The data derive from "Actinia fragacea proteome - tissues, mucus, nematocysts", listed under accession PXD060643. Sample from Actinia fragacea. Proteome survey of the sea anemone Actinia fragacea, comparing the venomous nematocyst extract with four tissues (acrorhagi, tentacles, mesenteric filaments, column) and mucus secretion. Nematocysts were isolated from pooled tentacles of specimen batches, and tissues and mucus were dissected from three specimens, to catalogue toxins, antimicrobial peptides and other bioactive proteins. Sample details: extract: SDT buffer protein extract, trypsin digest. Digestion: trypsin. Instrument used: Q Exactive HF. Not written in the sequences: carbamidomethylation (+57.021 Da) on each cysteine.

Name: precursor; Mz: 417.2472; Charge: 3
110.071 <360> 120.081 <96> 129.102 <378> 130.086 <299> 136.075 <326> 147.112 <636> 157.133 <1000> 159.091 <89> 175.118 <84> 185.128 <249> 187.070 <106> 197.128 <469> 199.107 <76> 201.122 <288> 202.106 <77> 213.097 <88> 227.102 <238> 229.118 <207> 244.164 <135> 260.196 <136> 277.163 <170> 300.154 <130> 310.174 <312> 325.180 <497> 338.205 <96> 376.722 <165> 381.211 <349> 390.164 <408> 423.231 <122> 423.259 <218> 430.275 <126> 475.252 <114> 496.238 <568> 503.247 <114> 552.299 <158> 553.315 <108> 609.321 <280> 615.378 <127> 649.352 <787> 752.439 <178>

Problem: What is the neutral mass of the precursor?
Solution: M = (m/z − 1.00728) × 3 = 1248.720 Da.

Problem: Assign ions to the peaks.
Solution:
147.112,y1 +K
260.196,y2 +L
615.378,y5 +NLQ
752.439,y6 +H
376.722,y6++
229.118,b2 +VE
129.102,y1-H2O
130.086,y1-NH3
423.231,b8-NH3++
201.122,a2
110.071,imm H

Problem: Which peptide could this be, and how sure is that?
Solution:
* VEGVIHNLQLK (confidence 99%)